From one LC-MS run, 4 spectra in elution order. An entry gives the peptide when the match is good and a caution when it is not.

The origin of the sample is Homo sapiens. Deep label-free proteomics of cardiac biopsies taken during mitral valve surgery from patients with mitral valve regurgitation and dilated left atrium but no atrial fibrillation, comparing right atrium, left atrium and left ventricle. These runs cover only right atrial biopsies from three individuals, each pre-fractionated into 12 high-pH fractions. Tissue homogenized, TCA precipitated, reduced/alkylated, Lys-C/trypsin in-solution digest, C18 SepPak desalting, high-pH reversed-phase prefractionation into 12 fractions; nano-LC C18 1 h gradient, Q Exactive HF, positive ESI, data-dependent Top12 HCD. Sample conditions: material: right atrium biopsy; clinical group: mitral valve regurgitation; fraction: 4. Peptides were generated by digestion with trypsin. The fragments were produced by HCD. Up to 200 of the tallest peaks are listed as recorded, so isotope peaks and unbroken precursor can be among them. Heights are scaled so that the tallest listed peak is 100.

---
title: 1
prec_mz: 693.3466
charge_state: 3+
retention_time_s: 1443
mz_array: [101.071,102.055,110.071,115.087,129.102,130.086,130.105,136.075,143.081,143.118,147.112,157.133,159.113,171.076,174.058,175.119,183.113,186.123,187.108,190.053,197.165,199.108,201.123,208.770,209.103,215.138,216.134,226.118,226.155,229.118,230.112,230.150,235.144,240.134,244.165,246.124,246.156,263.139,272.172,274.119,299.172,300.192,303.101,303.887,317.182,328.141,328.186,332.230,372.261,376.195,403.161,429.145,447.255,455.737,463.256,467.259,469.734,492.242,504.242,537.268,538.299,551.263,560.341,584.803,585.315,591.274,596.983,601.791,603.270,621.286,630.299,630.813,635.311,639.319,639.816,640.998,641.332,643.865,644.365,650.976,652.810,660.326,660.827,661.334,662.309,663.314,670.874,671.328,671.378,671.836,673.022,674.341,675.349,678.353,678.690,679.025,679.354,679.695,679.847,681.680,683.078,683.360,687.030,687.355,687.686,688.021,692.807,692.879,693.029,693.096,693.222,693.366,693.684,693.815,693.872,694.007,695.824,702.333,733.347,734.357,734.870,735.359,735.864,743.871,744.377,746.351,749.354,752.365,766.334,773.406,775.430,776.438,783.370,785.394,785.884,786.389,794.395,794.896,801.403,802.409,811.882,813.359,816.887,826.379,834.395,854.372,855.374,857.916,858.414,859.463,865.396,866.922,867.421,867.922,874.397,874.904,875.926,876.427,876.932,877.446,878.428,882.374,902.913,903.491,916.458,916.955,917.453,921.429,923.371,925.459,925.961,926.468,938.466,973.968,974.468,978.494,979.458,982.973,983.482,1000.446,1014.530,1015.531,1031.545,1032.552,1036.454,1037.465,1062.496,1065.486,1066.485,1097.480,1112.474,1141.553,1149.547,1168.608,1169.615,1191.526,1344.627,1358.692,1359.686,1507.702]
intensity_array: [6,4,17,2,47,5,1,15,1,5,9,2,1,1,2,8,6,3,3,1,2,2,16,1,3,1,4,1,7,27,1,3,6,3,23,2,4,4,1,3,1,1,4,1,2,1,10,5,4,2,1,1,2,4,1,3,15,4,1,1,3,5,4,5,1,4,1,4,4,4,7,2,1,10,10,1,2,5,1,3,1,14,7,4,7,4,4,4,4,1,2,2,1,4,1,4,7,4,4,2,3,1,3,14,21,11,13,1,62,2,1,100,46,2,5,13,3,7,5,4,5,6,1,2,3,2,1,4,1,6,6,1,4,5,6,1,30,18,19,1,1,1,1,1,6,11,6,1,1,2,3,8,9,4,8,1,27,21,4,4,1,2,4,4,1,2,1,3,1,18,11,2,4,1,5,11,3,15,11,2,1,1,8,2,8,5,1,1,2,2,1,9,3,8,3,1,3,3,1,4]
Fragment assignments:
y(1)	147.11
y(2)	244.17
y(3)	372.26
y(5)	560.34
y(7)	775.43
y(8)	903.49
y(9)	1031.55
y(10)	1168.61
y(10)²⁺	584.80
y(11)	1358.69
y(11)²⁺	679.85
y(12)²⁺	743.87
y(13)²⁺	794.40
y(14)²⁺	875.93
y(15)²⁺	925.46
y(16)²⁺	982.97
b(2)	229.12
b(3)	328.19
b(11)²⁺	695.82
y(1)-H2O	129.10
y(1)-NH3	130.09
y(2)-H2O	226.16
y(9)-NH3	1014.53
y(11)-NH3²⁺	671.33
y(12)-H2O²⁺	734.87
y(12)-NH3²⁺	735.36
y(13)-H2O²⁺	785.39
y(13)-NH3²⁺	785.88
y(14)-H2O²⁺	866.92
y(14)-NH3²⁺	867.42
y(15)-H2O²⁺	916.46
y(16)-H2O²⁺	973.97
y(16)-NH3²⁺	974.47
a(2)	201.12
a(3)	300.19
int(TQ)	230.11
int(TK)	230.15
int(VY-CO)	235.14
int(VY)	263.14
int(STK-H2O)	299.17
int(STK)	317.18
int(W[Trp->Kynurenin]H)	328.14
int(VYTQ)	492.24
Imm-Q	101.07
Imm-H	110.07
Imm-Y	136.08
y(1)-H2O isotope	130.11
y(11)-NH3²⁺ isotope	671.84
y(12)-NH3²⁺ isotope	735.86
y(7) isotope	776.44
y(13)-NH3²⁺ isotope	786.39
y(13)²⁺ isotope	794.90
y(14)-NH3²⁺ isotope	867.92
y(14)²⁺ isotope	876.43
y(14)²⁺ 2nd isotope	876.93
y(15)-H2O²⁺ isotope	916.96
y(15)-H2O²⁺ 2nd isotope	917.45
y(15)²⁺ isotope	925.96
y(15)²⁺ 2nd isotope	926.47
y(16)²⁺ isotope	983.48
y(9)-NH3 isotope	1015.53
y(9) isotope	1032.55
y(10) isotope	1169.62
y(11) isotope	1359.69
Proposed peptide: LDVYTQW[Trp->Kynurenin]HQQSQSTKPK
Confidence: probable, 90%
Formula: C91H140N26O30 | Monoisotopic mass: 2077.0229 Da | Error: -2.4 ppm

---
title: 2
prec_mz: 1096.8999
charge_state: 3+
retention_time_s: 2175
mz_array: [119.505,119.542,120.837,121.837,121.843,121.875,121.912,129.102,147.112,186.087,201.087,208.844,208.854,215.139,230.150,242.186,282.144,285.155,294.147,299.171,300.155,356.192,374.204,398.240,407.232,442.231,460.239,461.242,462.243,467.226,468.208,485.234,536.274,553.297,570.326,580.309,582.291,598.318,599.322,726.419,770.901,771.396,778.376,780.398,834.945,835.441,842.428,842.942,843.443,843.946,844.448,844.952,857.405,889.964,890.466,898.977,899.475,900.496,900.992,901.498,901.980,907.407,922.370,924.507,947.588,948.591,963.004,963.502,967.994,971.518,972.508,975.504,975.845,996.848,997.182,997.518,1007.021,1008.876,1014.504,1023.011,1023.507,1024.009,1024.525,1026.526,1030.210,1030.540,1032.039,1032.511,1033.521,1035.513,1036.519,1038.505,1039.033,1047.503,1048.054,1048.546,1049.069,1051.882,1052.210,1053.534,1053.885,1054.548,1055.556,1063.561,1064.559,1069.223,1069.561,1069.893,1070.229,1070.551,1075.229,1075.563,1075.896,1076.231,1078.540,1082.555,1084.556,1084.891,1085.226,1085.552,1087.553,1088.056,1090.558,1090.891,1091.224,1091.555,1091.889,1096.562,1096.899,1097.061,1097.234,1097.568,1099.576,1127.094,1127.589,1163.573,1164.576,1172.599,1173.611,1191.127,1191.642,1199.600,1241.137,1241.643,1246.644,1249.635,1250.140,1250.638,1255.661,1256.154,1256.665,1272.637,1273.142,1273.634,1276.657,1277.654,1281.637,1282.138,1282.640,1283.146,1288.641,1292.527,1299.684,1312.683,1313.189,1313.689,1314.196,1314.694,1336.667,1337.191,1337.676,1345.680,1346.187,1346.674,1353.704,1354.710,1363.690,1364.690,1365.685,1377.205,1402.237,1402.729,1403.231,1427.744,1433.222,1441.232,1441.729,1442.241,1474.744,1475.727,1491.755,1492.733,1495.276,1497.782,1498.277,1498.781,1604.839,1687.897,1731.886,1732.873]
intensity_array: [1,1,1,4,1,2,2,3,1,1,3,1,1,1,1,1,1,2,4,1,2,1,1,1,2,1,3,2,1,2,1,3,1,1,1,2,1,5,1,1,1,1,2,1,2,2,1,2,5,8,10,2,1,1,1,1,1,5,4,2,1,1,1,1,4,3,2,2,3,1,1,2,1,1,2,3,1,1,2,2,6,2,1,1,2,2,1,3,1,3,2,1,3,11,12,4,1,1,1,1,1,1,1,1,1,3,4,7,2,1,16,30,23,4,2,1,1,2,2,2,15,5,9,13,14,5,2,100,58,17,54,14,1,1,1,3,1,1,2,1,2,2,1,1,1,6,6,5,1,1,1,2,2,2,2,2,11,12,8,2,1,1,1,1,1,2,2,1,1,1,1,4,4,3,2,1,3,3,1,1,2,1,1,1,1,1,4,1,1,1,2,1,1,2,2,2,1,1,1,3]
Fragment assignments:
y(1)	147.11
y(2)	294.15
y(3)	407.23
y(4)	536.27
y(6)	778.38
y(7)	907.41
y(8)	1035.51
y(9)	1163.57
y(9)²⁺	582.29
y(10)	1276.66
y(11)	1363.69
y(12)	1491.76
y(13)	1604.84
y(16)²⁺	967.99
y(22)²⁺	1281.64
y(23)²⁺	1345.68
y(24)²⁺	1402.24
y(26)³⁺	996.85
b(2)	201.09
b(3)	300.16
b(5)	485.23
b(6)	598.32
b(7)	726.42
b(9)	924.51
b(13)	1353.70
b(16)²⁺	842.43
b(17)²⁺	898.98
b(18)²⁺	963.00
b(21)²⁺	1127.09
b(22)²⁺	1191.13
b(23)²⁺	1255.66
b(24)²⁺	1312.68
b(26)²⁺	1441.23
b(27)²⁺	1497.78
y(1)-H2O	129.10
y(2)-CH4SO	230.15
y(8)-CH4SO	971.52
y(9)-CH4SO	1099.58
y(11)-CH4SO	1299.68
y(12)-CH4SO	1427.74
y(12)-NH3	1474.74
y(14)-H2O²⁺	844.45
y(22)-CH4SO²⁺	1249.64
y(22)-H2O²⁺	1272.64
y(23)-CH4SO²⁺	1313.69
y(23)-NH3²⁺	1337.19
b(3)-H2O	282.14
b(5)-H2O	467.23
b(5)-NH3	468.21
b(6)-H2O	580.31
b(13)-NH3	1336.67
b(17)-H2O²⁺	889.96
b(20)-NH3²⁺	1054.55
b(23)-H2O²⁺	1246.64
a(6)	570.33
precursor-CH4SO³⁺	1075.23
precursor-H2O³⁺	1090.56
precursor³⁺	1096.56
int(VGQ)	285.16
int(GQL)	299.17
int(AVGQ)	356.19
int(VGQL)	398.24
b(6) isotope	599.32
y(14)-H2O²⁺ isotope	844.95
b(17)-H2O²⁺ isotope	890.47
b(17)²⁺ isotope	899.48
b(18)²⁺ isotope	963.50
y(26)³⁺ isotope	997.18
y(26)³⁺ 2nd isotope	997.52
y(8) isotope	1036.52
precursor-CH4SO³⁺ isotope	1075.56
precursor-CH4SO³⁺ 2nd isotope	1075.90
precursor-CH4SO³⁺ 3rd isotope	1076.23
precursor-H2O³⁺ isotope	1090.89
precursor-H2O³⁺ 2nd isotope	1091.22
precursor-H2O³⁺ 3rd isotope	1091.56
precursor³⁺ isotope	1096.90
precursor³⁺ 2nd isotope	1097.23
precursor³⁺ 3rd isotope	1097.57
b(21)²⁺ isotope	1127.59
y(9) isotope	1164.58
y(22)-CH4SO²⁺ isotope	1250.14
y(22)-CH4SO²⁺ 2nd isotope	1250.64
b(23)²⁺ isotope	1256.15
b(23)²⁺ 2nd isotope	1256.67
y(22)-H2O²⁺ isotope	1273.14
y(22)-H2O²⁺ 2nd isotope	1273.63
y(10) isotope	1277.65
y(22)²⁺ isotope	1282.14
y(22)²⁺ 2nd isotope	1282.64
y(22)²⁺ 3rd isotope	1283.15
b(24)²⁺ isotope	1313.19
y(23)-CH4SO²⁺ isotope	1314.20
y(23)-CH4SO²⁺ 2nd isotope	1314.69
b(13)-NH3 isotope	1337.68
y(23)²⁺ isotope	1346.19
b(13) isotope	1354.71
y(11) isotope	1364.69
y(11) 2nd isotope	1365.69
y(24)²⁺ isotope	1402.73
y(24)²⁺ 2nd isotope	1403.23
b(26)²⁺ isotope	1441.73
b(26)²⁺ 2nd isotope	1442.24
b(27)²⁺ isotope	1498.28
b(27)²⁺ 2nd isotope	1498.78
Proposed peptide: EAVGQLKPTGKEDTQTLQSLQKENQELM[Oxidation]K isolated at M+1
Confidence: secure, 99%
Formula: C138H235N39O51S | Monoisotopic mass: 3286.6715 Da

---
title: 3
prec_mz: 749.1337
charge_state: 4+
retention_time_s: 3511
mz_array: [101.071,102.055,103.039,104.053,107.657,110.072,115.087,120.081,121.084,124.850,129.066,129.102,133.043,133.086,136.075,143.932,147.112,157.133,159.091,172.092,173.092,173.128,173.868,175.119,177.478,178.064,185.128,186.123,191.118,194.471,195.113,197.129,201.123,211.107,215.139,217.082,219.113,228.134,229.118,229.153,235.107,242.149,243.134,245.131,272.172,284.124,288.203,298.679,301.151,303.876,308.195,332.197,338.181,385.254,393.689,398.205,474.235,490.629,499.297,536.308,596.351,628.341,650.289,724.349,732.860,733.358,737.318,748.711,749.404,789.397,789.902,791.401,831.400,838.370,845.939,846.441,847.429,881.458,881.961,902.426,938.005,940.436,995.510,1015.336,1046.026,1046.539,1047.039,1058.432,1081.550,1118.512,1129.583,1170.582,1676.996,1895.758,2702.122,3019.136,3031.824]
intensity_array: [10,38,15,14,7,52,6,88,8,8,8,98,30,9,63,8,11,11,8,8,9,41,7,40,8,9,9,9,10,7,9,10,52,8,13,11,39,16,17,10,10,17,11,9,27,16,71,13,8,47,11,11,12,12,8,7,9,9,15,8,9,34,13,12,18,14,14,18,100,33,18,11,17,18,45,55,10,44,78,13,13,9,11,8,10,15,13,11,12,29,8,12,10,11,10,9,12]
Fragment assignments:
y(1)	175.12
y(2)	288.20
y(5)	650.29
y(6)	737.32
y(7)	838.37
y(12)²⁺	732.86
y(13)²⁺	789.40
y(14)²⁺	845.94
y(15)²⁺	881.46
y(16)²⁺	938.01
y(17)²⁺	995.51
y(18)²⁺	1046.03
y(19)²⁺	1081.55
b(2)	219.11
b(3)	332.20
b(8)	831.40
b(9)	902.43
b(11)	1118.51
y(12)-NH3²⁺	724.35
a(2)	191.12
Imm-Q	101.07
Imm-E	102.06
Imm-F	120.08
Imm-C(cam)	133.04
Imm-F isotope	121.08
y(12)²⁺ isotope	733.36
y(13)²⁺ isotope	789.90
y(14)²⁺ isotope	846.44
y(15)²⁺ isotope	881.96
Proposed peptide: AFLQGGQEATDIALLLRDLETSC[Carbamidomethyl]SDIR isolated at M+1
Confidence: secure, 99%
Formula: C127H210N36O45S | Monoisotopic mass: 2991.4972 Da

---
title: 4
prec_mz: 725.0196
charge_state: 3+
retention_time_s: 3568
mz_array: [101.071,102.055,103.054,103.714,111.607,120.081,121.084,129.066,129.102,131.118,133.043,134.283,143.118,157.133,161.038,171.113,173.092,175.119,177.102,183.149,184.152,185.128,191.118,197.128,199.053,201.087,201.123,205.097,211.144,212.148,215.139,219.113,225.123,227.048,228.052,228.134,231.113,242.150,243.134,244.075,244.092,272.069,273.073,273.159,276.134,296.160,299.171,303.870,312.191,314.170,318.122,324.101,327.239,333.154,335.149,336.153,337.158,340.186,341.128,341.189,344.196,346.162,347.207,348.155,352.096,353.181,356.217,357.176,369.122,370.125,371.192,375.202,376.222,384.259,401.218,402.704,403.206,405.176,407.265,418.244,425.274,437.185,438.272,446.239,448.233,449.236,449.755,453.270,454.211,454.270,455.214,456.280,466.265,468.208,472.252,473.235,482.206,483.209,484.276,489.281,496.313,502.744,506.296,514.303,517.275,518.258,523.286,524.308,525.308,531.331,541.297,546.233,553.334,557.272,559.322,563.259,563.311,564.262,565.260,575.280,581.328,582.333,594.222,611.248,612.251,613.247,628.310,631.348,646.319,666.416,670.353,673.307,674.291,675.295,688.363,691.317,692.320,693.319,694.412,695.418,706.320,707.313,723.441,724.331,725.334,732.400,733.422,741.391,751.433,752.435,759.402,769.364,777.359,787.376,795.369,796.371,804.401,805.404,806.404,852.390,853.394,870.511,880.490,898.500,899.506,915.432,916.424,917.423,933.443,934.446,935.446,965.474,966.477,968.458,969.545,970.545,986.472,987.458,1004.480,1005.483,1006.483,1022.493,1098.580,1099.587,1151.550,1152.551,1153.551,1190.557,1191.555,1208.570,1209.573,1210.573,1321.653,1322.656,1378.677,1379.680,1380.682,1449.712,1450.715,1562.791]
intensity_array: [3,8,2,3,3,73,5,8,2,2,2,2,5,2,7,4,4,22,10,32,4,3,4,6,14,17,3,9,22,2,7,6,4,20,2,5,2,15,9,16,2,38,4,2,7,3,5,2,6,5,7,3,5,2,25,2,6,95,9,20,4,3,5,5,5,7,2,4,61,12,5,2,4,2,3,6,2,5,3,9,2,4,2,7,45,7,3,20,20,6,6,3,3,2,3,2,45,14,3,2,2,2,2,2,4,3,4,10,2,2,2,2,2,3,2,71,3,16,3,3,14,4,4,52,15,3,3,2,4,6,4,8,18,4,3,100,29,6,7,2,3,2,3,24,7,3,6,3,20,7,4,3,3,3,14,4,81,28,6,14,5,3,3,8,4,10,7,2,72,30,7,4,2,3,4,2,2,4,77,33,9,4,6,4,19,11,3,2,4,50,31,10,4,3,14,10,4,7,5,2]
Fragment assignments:
y(1)	175.12
y(2)	335.15
y(3)	448.23
y(4)	563.26
y(5)	691.32
y(5)²⁺	346.16
y(6)	804.40
y(6)²⁺	402.70
y(7)	933.44
y(8)	1004.48
y(8)²⁺	502.74
y(9)	1151.55
y(10)	1208.57
y(11)	1321.65
y(12)	1378.68
y(13)	1449.71
y(14)	1562.79
b(2)	272.07
b(3)	369.12
b(4)	482.21
b(5)	611.25
b(7)	795.37
b(8)	852.39
b(9)	965.47
b(10)	1022.49
y(2)-NH3	318.12
y(4)-NH3	546.23
y(5)-H2O	673.31
y(5)-NH3	674.29
y(5)-H2O²⁺	337.16
y(6)-NH3	787.38
y(7)-H2O	915.43
y(7)-NH3	916.42
y(8)-H2O	986.47
y(8)-NH3	987.46
y(10)-H2O	1190.56
b(3)-NH3	352.10
b(5)-NH3	594.22
b(6)-H2O	706.32
b(7)-H2O	777.36
a(1)	133.04
a(2)	244.08
a(3)	341.13
a(4)	454.21
int(AG)	129.07
int(GL-CO)	143.12
int(LA-CO)	157.13
int(GL)	171.11
int(AE-CO)	173.09
int(GF-CO)	177.10
int(PL-CO)	183.15
int(LA)	185.13
int(FA-CO)	191.12
int(AE)	201.09
int(GF)	205.10
int(PL)	211.14
int(LE-CO)	215.14
int(FA)	219.11
int(LE-H2O)	225.12
int(GLG)	228.13
int(LQ)	242.15
int(LE)	243.13
int(QD)	244.09
int(GFA)	276.13
int(ELA-H2O)	296.16
int(AGLG)	299.17
int(ELA)	314.17
int(PLE)	340.19
int(FAE)	348.16
int(ELQ-H2O)	353.18
int(LEL)	356.22
int(LQD)	357.18
int(ELQ)	371.19
int(GLGF)	375.20
int(GFAE)	405.18
int(PLEL)	453.27
int(PLELA)	524.31
int(PLELAG)	581.33
Imm-Q	101.07
Imm-E	102.06
Imm-F	120.08
Imm-F isotope	121.08
int(PL-CO) isotope	184.15
int(PL) isotope	212.15
b(2) isotope	273.07
y(2) isotope	336.15
int(PLE) isotope	341.19
b(3) isotope	370.13
y(6)²⁺ isotope	403.21
y(3) isotope	449.24
int(PLEL) isotope	454.27
a(4) isotope	455.21
b(4) isotope	483.21
int(PLELA) isotope	525.31
y(4) isotope	564.26
y(4) 2nd isotope	565.26
int(PLELAG) isotope	582.33
b(5) isotope	612.25
y(5)-NH3 isotope	675.30
y(5) isotope	692.32
y(5) 2nd isotope	693.32
b(7) isotope	796.37
y(6) isotope	805.40
y(6) 2nd isotope	806.40
b(8) isotope	853.39
y(7)-NH3 isotope	917.42
y(7) isotope	934.45
y(7) 2nd isotope	935.45
b(9) isotope	966.48
y(8) isotope	1005.48
y(8) 2nd isotope	1006.48
y(9) isotope	1152.55
y(9) 2nd isotope	1153.55
y(10) isotope	1209.57
y(10) 2nd isotope	1210.57
y(11) isotope	1322.66
y(12) isotope	1379.68
y(12) 2nd isotope	1380.68
y(13) isotope	1450.72
Proposed peptide: C[Carbamidomethyl]Q[Ammonia-loss]PLELAGLGFAELQDLC[Carbamidomethyl]R
Confidence: favoured, 75%